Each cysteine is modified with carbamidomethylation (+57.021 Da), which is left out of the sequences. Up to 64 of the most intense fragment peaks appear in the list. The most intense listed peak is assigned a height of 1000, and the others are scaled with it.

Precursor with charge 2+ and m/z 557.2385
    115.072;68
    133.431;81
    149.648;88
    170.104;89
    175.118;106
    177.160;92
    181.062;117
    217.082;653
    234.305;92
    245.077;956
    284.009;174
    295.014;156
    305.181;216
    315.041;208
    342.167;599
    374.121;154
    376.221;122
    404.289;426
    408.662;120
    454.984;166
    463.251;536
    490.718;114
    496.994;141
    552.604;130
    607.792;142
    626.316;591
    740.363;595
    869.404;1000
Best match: DEENYSAASK (secure)
Modifications: none; Theoretical neutral mass: 1112.4622 Da; Precursor error: +0.2 ppm; Observed mass: 1112.462 Da; Order not fixed by the main ion series: D1-E2, A8-K10
Fragment assignments:
* 305.181 = y3+
* 376.221 = y4+
* 463.251 = y5+
* 626.316 = y6+
* 740.363 = y7+
* 869.404 = y8+
* 245.077 = b2+
* 374.121 = b3+
* 490.718 = y9-H2O++
* 217.082 = a2+

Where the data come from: Biological source: Homo sapiens. Fragmentation = HCD.